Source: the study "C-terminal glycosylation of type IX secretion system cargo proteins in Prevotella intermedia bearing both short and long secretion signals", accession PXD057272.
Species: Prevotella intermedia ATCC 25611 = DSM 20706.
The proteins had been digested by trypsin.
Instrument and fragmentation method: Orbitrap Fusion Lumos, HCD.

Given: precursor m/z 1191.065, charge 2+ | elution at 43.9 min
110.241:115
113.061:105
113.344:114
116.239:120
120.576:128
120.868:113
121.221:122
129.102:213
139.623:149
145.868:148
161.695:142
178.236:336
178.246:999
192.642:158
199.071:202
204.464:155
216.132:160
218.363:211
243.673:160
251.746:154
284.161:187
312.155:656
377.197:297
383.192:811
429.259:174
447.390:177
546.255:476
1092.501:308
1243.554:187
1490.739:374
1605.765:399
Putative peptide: [+26.0157]-DGLAYMVDGNKVQSLQGSDMAR
Est. probability: 0.35
Other contenders: something else - 0.65
Precursor neutral mass: 2380.115 Da
Fragment assignments:
- y3+, 377.20
- y10+, 1092.50
- y14+, 1490.74
- y15+, 1605.77
- b2+, 199.07
- b3+, 312.16
- b4+, 383.19
- b5+, 546.26
- a3+, 284.16